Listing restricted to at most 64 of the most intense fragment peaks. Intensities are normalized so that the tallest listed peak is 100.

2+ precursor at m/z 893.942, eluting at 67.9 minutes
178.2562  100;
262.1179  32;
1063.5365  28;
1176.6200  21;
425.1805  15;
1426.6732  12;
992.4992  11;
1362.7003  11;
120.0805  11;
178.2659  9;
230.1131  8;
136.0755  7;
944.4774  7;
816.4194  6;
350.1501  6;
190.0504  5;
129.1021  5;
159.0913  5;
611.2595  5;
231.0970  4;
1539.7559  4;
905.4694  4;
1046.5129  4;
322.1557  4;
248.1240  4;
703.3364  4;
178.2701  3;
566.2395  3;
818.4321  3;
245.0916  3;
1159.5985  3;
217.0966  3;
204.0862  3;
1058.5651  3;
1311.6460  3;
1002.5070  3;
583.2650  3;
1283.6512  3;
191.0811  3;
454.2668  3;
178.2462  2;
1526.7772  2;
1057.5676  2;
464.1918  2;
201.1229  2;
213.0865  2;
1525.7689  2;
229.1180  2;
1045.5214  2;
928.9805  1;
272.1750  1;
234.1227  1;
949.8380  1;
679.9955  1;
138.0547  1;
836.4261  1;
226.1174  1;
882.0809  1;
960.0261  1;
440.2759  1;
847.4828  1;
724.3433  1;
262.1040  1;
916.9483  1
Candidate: FNYWIASSRSVDLQT
Confidence in the match: 99%
Modifications: none | Theoretical neutral mass: 1785.8686 Da | Intensity explained: 55% | Protein match: Golgi membrane protein 1 (GOLM1, Q8NBJ4) | Residues: 30-44 | Taxon: Homo sapiens | Order not shown by the fragments: F1-N2, R9-V11, Q14-T15
Assignments: immonium F 120.0805 | immonium Y 136.0755 | immonium W 159.0913 | internal DL-CO 201.1229 | internal DL 229.1180 | y2-H2O 230.1131 | y2-NH3 231.0970 | a2 234.1227 | b2-NH3 245.0916 | y2 248.1240 | b2 262.1179 | internal YW-CO 322.1557 | internal YW 350.1501 | b3 425.1805 | internal NYW 464.1918 | a4 583.2650 | b4 611.2595 | b5 724.3433 | y7 818.4321 | y8 905.4694 | y9 992.4992 | y10-H2O 1045.5214 | y10-NH3 1046.5129 | y10 1063.5365 | y11-NH3 1159.5985 | y11 1176.6200 | a11 1283.6512 | b11 1311.6460 | y12 1362.7003 | b12 1426.6732 | y13 1525.7689 | y13 13C 1526.7772 | b13 1539.7559

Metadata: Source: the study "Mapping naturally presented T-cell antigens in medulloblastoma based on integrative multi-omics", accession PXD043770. The sample originates from Homo sapiens. Sample conditions: material: brain tumor tissue; clinical group: medulloblastoma; extract: HLA class II immunoprecipitation (Tü39 and L243). Take into account that no protease digestion was applied to these peptides. The instrument was Orbitrap Fusion Lumos, and the fragmentation method was HCD.